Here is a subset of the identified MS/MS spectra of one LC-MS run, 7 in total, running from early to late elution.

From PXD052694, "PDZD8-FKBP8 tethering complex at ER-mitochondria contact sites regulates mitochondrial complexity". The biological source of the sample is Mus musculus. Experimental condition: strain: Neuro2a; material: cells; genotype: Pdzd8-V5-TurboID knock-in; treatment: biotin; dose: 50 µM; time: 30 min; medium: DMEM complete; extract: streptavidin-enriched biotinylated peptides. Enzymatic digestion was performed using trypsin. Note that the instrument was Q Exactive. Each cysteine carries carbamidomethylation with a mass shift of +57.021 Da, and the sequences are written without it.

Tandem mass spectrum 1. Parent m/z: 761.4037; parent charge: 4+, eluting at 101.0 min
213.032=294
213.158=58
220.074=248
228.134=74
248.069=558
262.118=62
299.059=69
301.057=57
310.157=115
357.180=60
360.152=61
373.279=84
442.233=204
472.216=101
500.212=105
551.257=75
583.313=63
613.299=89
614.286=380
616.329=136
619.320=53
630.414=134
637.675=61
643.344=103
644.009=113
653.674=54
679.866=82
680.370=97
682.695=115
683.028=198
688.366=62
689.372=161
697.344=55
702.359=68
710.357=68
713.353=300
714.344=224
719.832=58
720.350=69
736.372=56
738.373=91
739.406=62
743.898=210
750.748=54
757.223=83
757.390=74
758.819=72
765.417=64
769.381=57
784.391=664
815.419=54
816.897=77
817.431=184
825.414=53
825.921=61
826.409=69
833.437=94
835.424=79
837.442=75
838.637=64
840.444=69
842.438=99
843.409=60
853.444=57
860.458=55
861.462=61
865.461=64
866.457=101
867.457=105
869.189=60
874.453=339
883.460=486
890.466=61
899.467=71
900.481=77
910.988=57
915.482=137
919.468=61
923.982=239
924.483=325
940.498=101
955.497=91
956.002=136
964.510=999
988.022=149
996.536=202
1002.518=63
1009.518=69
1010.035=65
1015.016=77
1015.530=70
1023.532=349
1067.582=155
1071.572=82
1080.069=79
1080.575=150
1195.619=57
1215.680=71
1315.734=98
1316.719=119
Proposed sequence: GKQCFLVLRQQQFNVQALVAVGDHASK via the M+1 peak - near certain
Elemental formula: C134H217N41O38S | Theoretical neutral mass: 3040.6029 Da | Observed mass: 3041.586 Da (M+1 peak) | Residues the ladder does not order: G1-V7, L8-Q11, G22-D23, H24-K27
Matched peaks: int AVG (228.13), y7++ (357.18), y4 (442.23), b14+++ (583.31), y6 (614.29), b15+++ (616.33), b11++ (679.87), b11++ M+1 (680.37), b17+++ (682.70), b17+++ M+1 (683.03), y7 (713.35), b12++ (743.90), y8 (784.39), b7-H2O (815.42), b13++ (817.43), b7 (833.44), y16++ (842.44), y9-H2O (865.46), y9-H2O M+1 (866.46), b23+++ (867.46), b14++ (874.45), y9 (883.46), b15-NH3++ (915.48), b15++ (923.98), b15++ M+1 (924.48), b16++ (988.02), y10 (996.54), b17-NH3++ (1015.02), b17++ (1023.53), y11 (1067.58), b18-NH3++ (1071.57), b18++ (1080.07), b18++ M+1 (1080.58), y12 (1195.62)

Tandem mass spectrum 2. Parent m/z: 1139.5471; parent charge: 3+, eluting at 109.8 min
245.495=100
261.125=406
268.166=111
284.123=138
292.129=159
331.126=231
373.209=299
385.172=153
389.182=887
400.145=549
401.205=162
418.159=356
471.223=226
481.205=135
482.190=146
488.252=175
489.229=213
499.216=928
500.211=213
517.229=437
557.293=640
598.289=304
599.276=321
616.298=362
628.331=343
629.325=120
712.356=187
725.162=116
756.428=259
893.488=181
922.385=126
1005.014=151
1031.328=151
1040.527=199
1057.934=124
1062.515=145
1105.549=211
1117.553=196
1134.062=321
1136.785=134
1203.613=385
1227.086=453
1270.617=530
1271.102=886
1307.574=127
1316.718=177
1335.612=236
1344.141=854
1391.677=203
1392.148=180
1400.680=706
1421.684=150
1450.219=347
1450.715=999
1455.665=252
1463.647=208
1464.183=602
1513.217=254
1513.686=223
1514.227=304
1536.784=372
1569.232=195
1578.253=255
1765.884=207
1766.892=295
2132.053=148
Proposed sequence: NTDSVVIFSGEGSDELTQGYIYFHKAPSPEK via the M+1 peak - near certain
Elemental formula: C153H227N37O52 | Theoretical neutral mass: 3414.6256 Da | Observed mass: 3415.619 Da (M+1 peak) | Residues the ladder does not order: N1-D3, G10-E11, S13-L16, T17-Q18, G19-Y20, Y22-F23, P27-S28, P29-K31
Matched peaks: int FSG (292.13), b3 (331.13), y3 (373.21), b4-H2O (400.15), int DSVV (401.21), b4 (418.16), a5 (489.23), b5-H2O (499.22), b5 (517.23), y5 (557.29), b6-H2O (598.29), b6-NH3 (599.28), b6 (616.30), y6 (628.33), b7-NH3 (712.36), y7 (756.43), y8 (893.49), y19++ (1105.55), y20++ (1134.06), y10 (1203.61), y22++ (1227.09), y23++ (1270.62), y11 (1316.72), y24-NH3++ (1335.61), y24++ (1344.14), y25-H2O++ (1391.68), y25++ (1400.68), b26-NH3++ (1421.68), y26++ (1450.22), y26++ M+1 (1450.72), b28-H2O++ (1513.22), y13 (1536.78), y15 (1765.88), y15 M+1 (1766.89)

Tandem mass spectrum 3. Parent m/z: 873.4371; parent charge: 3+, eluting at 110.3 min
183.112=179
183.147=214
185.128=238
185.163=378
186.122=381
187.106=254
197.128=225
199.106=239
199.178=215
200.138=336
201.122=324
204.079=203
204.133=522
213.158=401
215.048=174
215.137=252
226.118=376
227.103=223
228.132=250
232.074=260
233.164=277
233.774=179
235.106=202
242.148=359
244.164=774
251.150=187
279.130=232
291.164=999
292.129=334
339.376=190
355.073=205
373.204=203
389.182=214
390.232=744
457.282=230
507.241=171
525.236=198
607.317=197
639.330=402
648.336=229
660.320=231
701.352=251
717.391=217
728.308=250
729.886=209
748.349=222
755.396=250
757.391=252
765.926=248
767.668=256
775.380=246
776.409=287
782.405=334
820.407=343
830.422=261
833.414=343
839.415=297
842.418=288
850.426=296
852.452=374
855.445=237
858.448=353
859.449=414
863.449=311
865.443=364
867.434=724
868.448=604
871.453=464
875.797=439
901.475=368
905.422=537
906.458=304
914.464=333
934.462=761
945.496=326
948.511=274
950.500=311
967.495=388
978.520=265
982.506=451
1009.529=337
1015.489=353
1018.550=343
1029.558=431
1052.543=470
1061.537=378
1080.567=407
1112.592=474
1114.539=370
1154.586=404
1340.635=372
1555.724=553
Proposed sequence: ACYGVLRFIMESGAKGCEVVVSGK via the M+1 peak - very likely
Elemental formula: C113H185N31O34S3 | Theoretical neutral mass: 2616.2862 Da | Observed mass: 2617.289 Da (M+1 peak) | Residues the ladder does not order: A1-C2, Y3-R7, M10-E11, S12-A14, G16-V20, G23-K24
Matched peaks: y2-H2O (186.12), y2-NH3 (187.11), a2 (204.08), y2 (204.13), b2 (232.07), y3 (291.16), y4-NH3 (373.20), y4 (390.23), y13++ (639.33), b7 (820.41), b15-H2O++ (833.41), b15++ (842.42), y8-H2O (859.45), precursor-NH3+++ (867.43), y9 (934.46), b8 (967.50), b9 (1080.57), b20++ (1114.54), b11 (1340.64), b14 (1555.72)

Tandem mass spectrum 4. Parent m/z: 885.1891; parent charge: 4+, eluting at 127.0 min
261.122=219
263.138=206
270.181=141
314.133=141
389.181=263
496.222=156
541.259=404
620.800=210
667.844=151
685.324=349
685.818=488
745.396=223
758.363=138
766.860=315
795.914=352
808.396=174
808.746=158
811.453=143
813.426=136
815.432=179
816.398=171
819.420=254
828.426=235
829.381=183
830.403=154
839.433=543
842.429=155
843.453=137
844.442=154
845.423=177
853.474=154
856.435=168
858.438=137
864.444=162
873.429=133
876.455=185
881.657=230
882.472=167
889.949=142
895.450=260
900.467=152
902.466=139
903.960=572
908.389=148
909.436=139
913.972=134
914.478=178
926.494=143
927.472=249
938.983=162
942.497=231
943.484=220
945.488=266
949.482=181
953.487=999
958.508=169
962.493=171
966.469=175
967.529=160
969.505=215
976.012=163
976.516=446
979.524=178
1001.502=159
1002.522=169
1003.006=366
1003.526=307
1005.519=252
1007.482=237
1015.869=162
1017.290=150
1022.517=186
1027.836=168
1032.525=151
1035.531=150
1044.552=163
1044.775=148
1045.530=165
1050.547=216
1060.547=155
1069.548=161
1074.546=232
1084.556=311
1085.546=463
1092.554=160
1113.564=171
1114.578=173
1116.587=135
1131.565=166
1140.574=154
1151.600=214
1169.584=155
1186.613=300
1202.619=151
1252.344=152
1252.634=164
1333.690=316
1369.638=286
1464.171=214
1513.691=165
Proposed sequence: DPTNIKWGEAGAEYVVESTGVFTTMEKAGAHLK via the M+1 peak - very likely
Elemental formula: C157H242N40O51S | Theoretical neutral mass: 3535.7293 Da | Observed mass: 3536.727 Da (M+1 peak) | Residues the ladder does not order: D1-T3, N4-I5, K6-A12, G20-V21, T23-M25, E26-K33
Matched peaks: b3 (314.13), b5 (541.26), b12++ (620.80), b13++ (685.32), y14++ (745.40), b14++ (766.86), y15++ (795.91), b15++ (816.40), y16++ (839.43), y8 (853.47), y17-NH3++ (895.45), y17++ (903.96), y18++ (953.49), y19++ (1003.01), y20++ (1084.56), y21-NH3++ (1140.57), y11-NH3 (1169.58), y11 (1186.61), y12 (1333.69), b13 (1369.64)

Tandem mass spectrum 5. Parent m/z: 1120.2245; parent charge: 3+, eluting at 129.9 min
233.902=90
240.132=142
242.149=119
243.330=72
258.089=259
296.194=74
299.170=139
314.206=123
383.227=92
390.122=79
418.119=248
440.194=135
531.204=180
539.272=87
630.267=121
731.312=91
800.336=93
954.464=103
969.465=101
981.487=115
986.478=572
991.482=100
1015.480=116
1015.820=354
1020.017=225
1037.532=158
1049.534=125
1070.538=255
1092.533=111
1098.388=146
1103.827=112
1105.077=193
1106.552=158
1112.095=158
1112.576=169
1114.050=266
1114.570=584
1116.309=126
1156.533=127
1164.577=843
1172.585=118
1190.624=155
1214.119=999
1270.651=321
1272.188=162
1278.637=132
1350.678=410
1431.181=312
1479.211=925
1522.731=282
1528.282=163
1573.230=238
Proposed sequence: LVTSPCCIVTSTYGWTANMERIMKAQALR via the M+1 peak - very likely
Elemental formula: C144H237N41O43S4 | Theoretical neutral mass: 3356.6502 Da | Observed mass: 3357.652 Da (M+1 peak) | Residues the ladder does not order: L1-V2, P5-C6, Y13-R29
Matched peaks: int PC (258.09), b3-H2O (296.19), b3 (314.21), b4-H2O (383.23), int PCC (418.12), int PCCI (531.20), int PCCIV (630.27), b7-H2O (800.34), y26+++ (1015.48), y26+++ M+1 (1015.82), y17++ (1020.02), y18++ (1070.54), y19++ (1114.05), y20++ (1164.58), y21++ (1214.12), y22++ (1270.65), y23++ (1350.68), y25++ (1479.21), y26++ (1522.73), y27++ (1573.23)

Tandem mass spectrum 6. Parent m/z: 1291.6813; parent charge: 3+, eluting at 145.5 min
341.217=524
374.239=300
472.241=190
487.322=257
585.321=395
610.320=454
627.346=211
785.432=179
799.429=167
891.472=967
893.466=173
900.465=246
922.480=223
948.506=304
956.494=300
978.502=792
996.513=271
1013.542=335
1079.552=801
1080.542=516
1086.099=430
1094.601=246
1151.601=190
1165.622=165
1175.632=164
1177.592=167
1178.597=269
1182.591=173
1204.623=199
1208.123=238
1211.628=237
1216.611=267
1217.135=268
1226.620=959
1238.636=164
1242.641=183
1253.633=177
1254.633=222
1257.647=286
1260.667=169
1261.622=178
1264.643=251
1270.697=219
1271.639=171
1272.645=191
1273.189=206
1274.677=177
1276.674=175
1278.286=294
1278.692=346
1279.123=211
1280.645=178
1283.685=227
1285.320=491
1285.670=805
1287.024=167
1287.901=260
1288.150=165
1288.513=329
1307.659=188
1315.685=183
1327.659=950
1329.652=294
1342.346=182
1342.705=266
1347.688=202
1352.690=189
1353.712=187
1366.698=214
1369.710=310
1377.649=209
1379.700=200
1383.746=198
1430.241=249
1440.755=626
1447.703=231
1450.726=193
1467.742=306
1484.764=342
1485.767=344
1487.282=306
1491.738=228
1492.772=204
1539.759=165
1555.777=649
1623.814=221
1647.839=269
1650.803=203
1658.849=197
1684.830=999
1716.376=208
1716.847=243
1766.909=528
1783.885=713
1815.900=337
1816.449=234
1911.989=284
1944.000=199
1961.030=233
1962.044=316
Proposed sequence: QLVTNACLIKEVDIYTVKVEDLTFTSPFCLQVK via the M+1 peak - near certain
Elemental formula: C175H283N41O53S2 | Theoretical neutral mass: 3871.0151 Da | Observed mass: 3872.022 Da (M+1 peak) | Residues the ladder does not order: Q1-V3, T4-N5, C7-L8, K10-E11, V12-D13, Y15-V17, P27-C29, Q31-K33
Matched peaks: b3 (341.22), y3 (374.24), int KEVD (472.24), y4 (487.32), b6-NH3 (610.32), b6 (627.35), b14++ (799.43), y7 (891.47), b8 (900.47), b16-H2O++ (922.48), y16++ (956.49), y8 (978.50), b9-NH3 (996.51), b9 (1013.54), y9 (1079.55), b19-NH3++ (1086.10), b19++ (1094.60), b21-NH3++ (1208.12), y10 (1226.62), b11-NH3 (1253.63), b11-NH3 M+1 (1254.63), b11 (1270.70), b22++ (1273.19), precursor-H2O+++ (1285.32), precursor-NH3+++ (1285.67), y11 (1327.66), y24++ (1430.24), y12 (1440.76), b13-NH3 (1467.74), b13 (1484.76), b13 M+1 (1485.77), y13 (1555.78), y28++ (1658.85), y14 (1684.83), y15 (1783.89), y16 (1911.99), b17-NH3 (1944.00), b17 (1961.03), b17 M+1 (1962.04)

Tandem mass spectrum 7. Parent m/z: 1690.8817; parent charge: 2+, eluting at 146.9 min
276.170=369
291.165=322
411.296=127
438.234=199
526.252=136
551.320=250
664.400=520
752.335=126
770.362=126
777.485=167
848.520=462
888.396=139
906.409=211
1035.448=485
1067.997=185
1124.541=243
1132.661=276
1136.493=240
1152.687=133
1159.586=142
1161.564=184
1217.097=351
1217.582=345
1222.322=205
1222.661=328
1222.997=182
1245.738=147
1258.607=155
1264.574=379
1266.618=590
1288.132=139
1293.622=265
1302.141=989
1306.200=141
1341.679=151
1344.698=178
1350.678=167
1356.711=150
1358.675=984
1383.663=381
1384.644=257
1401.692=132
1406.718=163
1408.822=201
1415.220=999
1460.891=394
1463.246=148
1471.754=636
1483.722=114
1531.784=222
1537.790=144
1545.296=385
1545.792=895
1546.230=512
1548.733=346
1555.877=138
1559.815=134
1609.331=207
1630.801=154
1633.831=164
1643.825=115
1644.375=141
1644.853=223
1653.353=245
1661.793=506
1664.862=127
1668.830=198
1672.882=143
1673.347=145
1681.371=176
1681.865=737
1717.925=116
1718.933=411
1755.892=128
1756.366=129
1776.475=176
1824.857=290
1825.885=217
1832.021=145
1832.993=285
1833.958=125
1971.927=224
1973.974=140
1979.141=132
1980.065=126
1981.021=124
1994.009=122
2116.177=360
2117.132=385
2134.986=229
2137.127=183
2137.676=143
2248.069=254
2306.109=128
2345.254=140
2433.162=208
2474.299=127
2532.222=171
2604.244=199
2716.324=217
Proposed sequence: NFGSYVTHETKHFIYFYLGQVAILLFKSG via the M+1 peak - near certain
Elemental formula: C164H235N37O41 | Theoretical neutral mass: 3378.7441 Da | Observed mass: 3379.749 Da (M+1 peak) | Residues the ladder does not order: N1-F2, G3-V6, H12-F13, G19-Q20, S28-G29
Matched peaks: int FK (276.17), y3 (291.17), int AILL (411.30), y4 (438.23), y5 (551.32), y6 (664.40), b7-NH3 (752.34), y7 (777.49), y8 (848.52), b8-H2O (888.40), b8 (906.41), b9 (1035.45), b17++ (1068.00), b18++ (1124.54), y11 (1132.66), b10 (1136.49), b20++ (1217.10), y12 (1245.74), b11 (1264.57), b21++ (1266.62), b22-NH3++ (1293.62), b22++ (1302.14), y22++ (1306.20), y23++ (1356.71), b23++ (1358.68), b12-NH3 (1384.64), b24-NH3++ (1406.72), y13 (1408.82), b24++ (1415.22), b25-NH3++ (1463.25), b25++ (1471.75), b26++ (1545.30), b26++ M+1 (1545.79), b13 (1548.73), y14 (1555.88), y27++ (1559.82), b27++ (1609.33), b28-H2O++ (1643.83), b14 (1661.79), precursor-H2O++ (1681.37), precursor-NH3++ (1681.87), y15 (1718.93), b15 (1824.86), y16 (1832.02), b16 (1971.93), y18 (2116.18), b17 (2134.99), b18 (2248.07), y20 (2345.25), b20 (2433.16), y21 (2474.30), b21 (2532.22), b23 (2716.32)